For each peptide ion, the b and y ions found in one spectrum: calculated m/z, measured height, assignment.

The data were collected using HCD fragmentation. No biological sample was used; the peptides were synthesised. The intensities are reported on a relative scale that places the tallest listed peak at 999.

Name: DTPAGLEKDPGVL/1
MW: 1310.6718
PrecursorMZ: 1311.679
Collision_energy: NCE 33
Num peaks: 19
217.082 10 b2
231.170 20 y2
314.135 20 b3
385.172 30 b4
385.245 280 y4
442.193 180 b5
500.271 40 y5
555.277 190 b6
628.366 250 y6
684.320 130 b7
757.409 100 y7
812.415 200 b8
870.493 20 y8
927.442 999 b9
1024.495 20 b10
1081.516 40 b11
1095.604 150 y11
1180.584 120 b12
1196.652 50 y12

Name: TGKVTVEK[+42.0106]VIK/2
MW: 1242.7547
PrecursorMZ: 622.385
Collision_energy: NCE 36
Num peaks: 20
147.113 220 y1
159.076 60 b2
260.197 210 y2
287.171 340 b3
359.265 130 y3
386.240 589 b4
443.256 50 b8^2
487.287 80 b5
529.371 220 y4
543.350 100 y9^2
571.861 40 y10^2
586.356 60 b6
658.413 230 y5
715.398 40 b7
757.482 230 y6
858.529 999 y7
885.504 90 b8
957.598 569 y8
984.572 50 b9
1085.693 30 y9

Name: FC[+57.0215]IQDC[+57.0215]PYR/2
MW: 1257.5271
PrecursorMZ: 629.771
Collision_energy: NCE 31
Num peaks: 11
175.119 100 y1
308.106 659 b2
421.190 70 b3
435.235 190 y3
556.237 50 y8^2
595.266 559 y4
664.276 10 b5
710.293 430 y5
838.351 869 y6
951.435 999 y7
1111.466 140 y8

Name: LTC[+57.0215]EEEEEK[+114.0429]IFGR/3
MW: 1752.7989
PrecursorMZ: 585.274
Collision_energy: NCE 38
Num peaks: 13
175.119 170 y1
215.139 190 b2
232.140 420 y2
367.719 30 y5^2
379.209 999 y3
492.293 799 y4
734.431 330 y5
762.297 20 b6
863.473 300 y6
992.516 310 y7
1121.559 260 y8
1250.601 270 y9
1379.644 170 y10

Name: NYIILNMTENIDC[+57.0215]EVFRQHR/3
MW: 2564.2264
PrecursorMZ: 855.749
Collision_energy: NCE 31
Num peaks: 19
175.119 203 y1
278.114 709 b2
312.178 29 y2
391.198 999 b3
440.236 43 y3
504.282 174 b4
566.277 261 y8^2
617.366 29 b5
623.791 29 y9^2
737.354 101 y11^2
801.876 72 y12^2
842.474 29 y6
852.400 232 y13^2
917.920 188 y14^2
974.941 507 y15^2
1031.483 594 y16^2
1088.025 608 y17^2
1131.548 87 y8
1144.567 246 y18^2

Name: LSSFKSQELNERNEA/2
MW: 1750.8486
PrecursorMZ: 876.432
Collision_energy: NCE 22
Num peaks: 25
201.123 40 b2
288.155 50 b3
435.224 130 b4
489.242 210 y4
563.319 270 b5
618.284 120 y5
650.351 140 b6
659.323 260 y11^2
710.365 200 b12^2
732.327 260 y6
732.857 260 y12^2
767.386 240 b13^2
776.374 569 y13^2
778.409 140 b7
819.890 250 y14^2
831.908 999 b14^2
845.411 280 y7
907.452 180 b8
974.454 230 y8
1020.536 130 b9
1102.512 180 y9
1134.579 60 b10
1189.544 779 y10
1263.622 110 b11
1317.639 130 y11

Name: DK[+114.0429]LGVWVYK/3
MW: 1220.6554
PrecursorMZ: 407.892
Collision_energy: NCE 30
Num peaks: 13
147.113 879 y1
298.166 60 y4^2
310.176 999 y2
358.172 360 b2
409.245 500 y3
471.256 190 b3
528.278 330 b4
595.324 659 y4
627.346 150 b5
694.392 100 y5
751.414 370 y6
813.425 40 b6
864.498 70 y7

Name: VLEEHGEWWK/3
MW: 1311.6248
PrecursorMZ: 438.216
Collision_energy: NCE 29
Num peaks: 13
147.113 260 y1
213.160 110 b2
333.192 200 y2
421.701 450 y6^2
486.222 190 y7^2
519.271 120 y3
550.743 400 y8^2
607.285 999 y9^2
648.314 50 y4
705.336 410 y5
842.394 210 y6
971.437 140 y7
1100.480 40 y8

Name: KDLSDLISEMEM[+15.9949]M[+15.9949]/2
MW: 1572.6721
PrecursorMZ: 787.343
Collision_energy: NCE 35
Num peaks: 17
166.053 909 y1
244.129 130 b2
313.089 999 y2
357.213 150 b3
442.131 130 y3
444.245 60 b4
559.272 190 b5
573.172 170 y4
631.303 10 b11^2
672.356 280 b6
785.440 310 b7
789.246 100 y6
872.472 50 b8
902.330 20 y7
1001.515 110 b9
1132.555 50 b10
1261.598 50 b11

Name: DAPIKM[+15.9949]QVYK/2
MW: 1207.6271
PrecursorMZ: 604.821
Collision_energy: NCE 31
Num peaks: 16
147.113 110 y1
187.071 60 b2
284.124 80 b3
310.176 170 y2
397.208 20 b4
406.720 40 y6^2
409.245 20 y3
511.789 999 y8^2
537.303 30 y4
547.307 200 y9^2
684.339 90 y5
800.397 40 b7
812.433 230 y6
899.466 40 b8
925.518 90 y7
1022.570 120 y8

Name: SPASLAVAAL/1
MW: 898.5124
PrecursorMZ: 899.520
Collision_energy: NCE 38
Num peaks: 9
132.102 30 y1
185.092 340 b2
203.139 50 y2
256.129 999 b3
343.161 490 b4
456.245 280 b5
527.282 370 b6
626.351 70 b7
697.388 30 b8

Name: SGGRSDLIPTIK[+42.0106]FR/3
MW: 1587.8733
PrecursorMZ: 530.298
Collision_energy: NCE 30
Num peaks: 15
175.119 20 y1
280.625 10 b6^2
303.192 10 y4^2
322.187 30 y2
337.167 40 b7^2
402.242 909 y6^2
442.235 10 b9^2
492.293 130 y3
560.242 220 b6
605.377 230 y4
673.326 999 b7
706.425 290 y5
786.410 719 b8
803.477 999 y6
984.511 10 b10